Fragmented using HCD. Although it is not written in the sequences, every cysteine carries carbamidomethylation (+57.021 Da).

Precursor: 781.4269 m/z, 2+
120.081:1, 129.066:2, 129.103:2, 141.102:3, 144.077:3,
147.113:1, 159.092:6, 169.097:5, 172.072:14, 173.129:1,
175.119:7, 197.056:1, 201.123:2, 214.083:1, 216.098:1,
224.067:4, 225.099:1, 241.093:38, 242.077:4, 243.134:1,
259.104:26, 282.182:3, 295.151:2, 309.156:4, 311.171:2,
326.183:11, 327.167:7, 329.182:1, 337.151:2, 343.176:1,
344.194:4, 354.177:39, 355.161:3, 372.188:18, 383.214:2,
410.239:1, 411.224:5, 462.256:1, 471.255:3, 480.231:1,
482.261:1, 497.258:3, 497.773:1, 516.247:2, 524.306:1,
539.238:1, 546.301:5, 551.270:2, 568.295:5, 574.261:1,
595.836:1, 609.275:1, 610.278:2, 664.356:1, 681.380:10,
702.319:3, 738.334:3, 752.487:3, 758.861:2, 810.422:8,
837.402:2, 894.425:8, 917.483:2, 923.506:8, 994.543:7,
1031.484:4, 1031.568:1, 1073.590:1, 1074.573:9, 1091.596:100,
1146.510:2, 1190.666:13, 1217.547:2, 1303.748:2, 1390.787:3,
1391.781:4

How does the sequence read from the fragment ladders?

With a charge of 2+, the precursor at m/z 781.4269 amounts to 1560.839 Da as a neutral molecule.

y series read C-terminus first; origin at water plus a proton (19.018):
y1 175.119: +156.101 = R
y3 383.214: +208.095 = tentatively A + H, order unknown
y4 497.258: +114.044 = N
y5 568.295: +71.037 = A
y6 681.380: +113.085 = L/I
y7 810.422: +129.042 = E
y8 923.506: +113.084 = L/I
y10 1091.596: +168.090 = tentatively A + P, order unknown
y11 1190.666: +99.070 = V
y12 1303.748: +113.082 = L/I
y13 1390.787: +87.039 = S
MH+ exceeds the last y ion by 171.06, corresponding to tentatively G + N, order unknown

b fragments, read from the N-terminus, starting with one proton (1.007):
b(n) 172.072: +171.065 = tentatively G + N, order unknown
b(n) 259.104: +87.032 = S
b(n) 372.188: +113.084 = L/I
b(n) 471.255: +99.067 = V

Result: [gap 171.065]SLV[gap 168.090]LELAN[gap 208.095]R, incomplete where a mass is shown. L is written for L/I.

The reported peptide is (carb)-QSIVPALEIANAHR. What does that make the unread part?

The gap of 171.065 is (carb)-Q, calculated 171.064.
The gap of 168.090 is PA, calculated 168.090.
The gap of 208.095 is AH, calculated 208.096.
Total: 1560.837 Da calculated, 1560.839 Da from the precursor.

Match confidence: secure
Annotation: [(1091.596, "y10"), (354.177, "b3-H2O"), (241.093, "b2-H2O"), (259.104, "b2"), (372.188, "b3"), (172.072, "b1"), (1190.666, "y11"), (681.380, "y6"), (1074.573, "y10-NH3"), (810.422, "y7"), (923.506, "y8"), (175.119, "y1"), (546.301, "y10 2+"), (169.097, "int. PA"), (411.224, "int. PALE"), (568.295, "y5"), (344.194, "a3"), (242.077, "b2-NH3"), (1391.781, "y13 isotope"), (1390.787, "y13"), (497.258, "y4"), (355.161, "b3-NH3"), (144.077, "a1"), (471.255, "b4"), (282.182, "int. PAL"), (141.102, "int. PA-CO"), (201.123, "int. SI"), (1303.748, "y12"), (383.214, "y3"), (551.270, "y5-NH3"), (295.151, "y2-NH3"), (1073.590, "y10-H2O"), (497.773, "y9 2+"), (480.231, "y4-NH3"), (243.134, "int. LE"), (595.836, "y11 2+"), (462.256, "y8 2+"), (664.356, "y6-NH3"), (524.306, "int. PALEI"), (173.129, "int. SI-CO")]